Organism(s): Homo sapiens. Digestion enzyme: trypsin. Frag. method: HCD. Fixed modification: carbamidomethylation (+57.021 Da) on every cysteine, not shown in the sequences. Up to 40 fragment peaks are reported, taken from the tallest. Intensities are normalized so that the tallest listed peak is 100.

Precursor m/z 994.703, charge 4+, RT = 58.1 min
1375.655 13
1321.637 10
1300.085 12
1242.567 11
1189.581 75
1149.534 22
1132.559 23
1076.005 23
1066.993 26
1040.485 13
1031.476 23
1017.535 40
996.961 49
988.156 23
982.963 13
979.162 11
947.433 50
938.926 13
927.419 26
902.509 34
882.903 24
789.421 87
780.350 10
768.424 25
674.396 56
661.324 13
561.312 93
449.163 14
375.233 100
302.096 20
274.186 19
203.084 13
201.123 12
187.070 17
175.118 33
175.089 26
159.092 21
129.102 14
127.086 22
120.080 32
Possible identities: {"(ac)-NLHTHHFPSPLSNNQEVSAFGEDGEGDDLDLWTVR": "90%"}
Formula: C173H251N49O60; Calculated mass: 3974.8096 Da; Matched intensity: 63%; Protein: Stromal cell-derived factor 2-like protein 1 (SDF2L1, Q9HCN8); Position in protein: 114-148; Protein's organism: Homo sapiens; Stretches of unproven order: N1-L2, H3-D23, G24-E25
Assigned peaks: {"imm(F)": 120.080, "imm(W)": 159.092, "y1": 175.118, "internal GE": 187.070, "internal LS": 201.123, "y2": 274.186, "internal GED": 302.096, "y3": 375.233, "internal FGED": 449.163, "y4": 561.312, "y5": 674.396, "y6": 789.421, "y7": 902.509, "y33^4": 927.419, "y17-18^2": 938.926, "y8": 1017.535, "y9": 1132.559, "y10": 1189.581, "y12": 1375.655}